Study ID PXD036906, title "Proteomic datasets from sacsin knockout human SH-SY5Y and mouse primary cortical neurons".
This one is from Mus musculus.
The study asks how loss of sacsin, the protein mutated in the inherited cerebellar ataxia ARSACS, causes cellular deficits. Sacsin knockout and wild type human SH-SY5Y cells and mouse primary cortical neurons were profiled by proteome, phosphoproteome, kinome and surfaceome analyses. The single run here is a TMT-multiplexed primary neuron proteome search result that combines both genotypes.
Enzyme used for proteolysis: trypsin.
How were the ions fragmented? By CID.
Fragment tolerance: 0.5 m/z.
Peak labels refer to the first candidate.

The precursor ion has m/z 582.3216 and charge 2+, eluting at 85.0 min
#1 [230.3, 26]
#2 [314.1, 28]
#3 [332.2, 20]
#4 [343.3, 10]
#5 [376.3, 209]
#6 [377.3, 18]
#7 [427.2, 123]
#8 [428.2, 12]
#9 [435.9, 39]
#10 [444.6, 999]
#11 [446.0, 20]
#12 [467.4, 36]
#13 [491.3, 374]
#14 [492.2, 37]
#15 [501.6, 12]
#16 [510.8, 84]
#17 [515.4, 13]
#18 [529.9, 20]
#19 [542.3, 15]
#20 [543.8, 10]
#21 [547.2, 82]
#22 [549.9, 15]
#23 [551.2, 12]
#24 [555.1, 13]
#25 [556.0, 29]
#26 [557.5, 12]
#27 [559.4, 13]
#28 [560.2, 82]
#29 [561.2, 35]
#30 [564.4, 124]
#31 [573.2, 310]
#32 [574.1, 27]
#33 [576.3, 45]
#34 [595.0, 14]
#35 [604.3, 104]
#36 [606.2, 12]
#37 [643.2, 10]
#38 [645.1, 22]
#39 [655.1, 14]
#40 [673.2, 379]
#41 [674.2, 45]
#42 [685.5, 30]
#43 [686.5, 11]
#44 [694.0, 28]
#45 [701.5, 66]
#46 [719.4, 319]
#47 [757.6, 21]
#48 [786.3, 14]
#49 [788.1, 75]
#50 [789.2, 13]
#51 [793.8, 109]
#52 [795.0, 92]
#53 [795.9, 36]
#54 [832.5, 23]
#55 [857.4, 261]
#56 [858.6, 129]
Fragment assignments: {"376.3": "y(1)", "491.3": "y(2)", "604.3": "y(3)", "719.4": "y(4)", "832.5": "y(5)", "467.4": "y(6)++", "510.8": "y(7)++", "332.2": "b(3)", "560.2": "b(5)", "673.2": "b(6)", "701.5": "y(4)-H2O", "314.1": "b(3)-H2O", "427.2": "b(4)-H2O", "573.2": "precursor-H2O++", "377.3": "y(1) isotope", "428.2": "b(4)-H2O isotope", "492.2": "y(2) isotope", "561.2": "b(5) isotope", "674.2": "b(6) isotope"}
Candidate sequences:
1. (+42.01)-TSTLDLDK(+229.16) (confidence 99%)
Monoisotopic mass: 1162.6284 Da
Precursor mass error: +0.2 ppm
Explained intensity: 49%
From protein: RAS guanyl-releasing protein 2 (Rasgrp2, Q9QUG9)
Protein's organism: Mus musculus
Precursor neutral mass: 1162.629 Da
Order not shown by the fragments: none